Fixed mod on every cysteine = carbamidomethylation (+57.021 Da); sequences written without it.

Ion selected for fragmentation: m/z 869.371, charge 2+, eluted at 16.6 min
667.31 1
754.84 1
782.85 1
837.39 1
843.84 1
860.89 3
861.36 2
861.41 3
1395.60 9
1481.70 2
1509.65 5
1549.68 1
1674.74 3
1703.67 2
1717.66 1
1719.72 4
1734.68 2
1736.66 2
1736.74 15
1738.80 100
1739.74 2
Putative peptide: NNNPQGM[+15.9949]QGNTYNGGR (0.60) or none of these (0.40)
Labelled peaks: y13 1395.60, y14 1509.65, y6 667.31

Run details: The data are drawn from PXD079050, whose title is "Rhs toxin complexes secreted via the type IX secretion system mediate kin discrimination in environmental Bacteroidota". The sample derives from Chryseobacterium nematophagum. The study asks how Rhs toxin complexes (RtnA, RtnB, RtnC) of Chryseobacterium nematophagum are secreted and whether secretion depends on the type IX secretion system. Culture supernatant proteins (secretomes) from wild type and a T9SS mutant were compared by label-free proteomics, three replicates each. Sample details: material: culture supernatant (secreted proteins); time: overnight culture; extract: TCA precipitation. Protease used: trypsin. Spectra were acquired on timsTOF HT.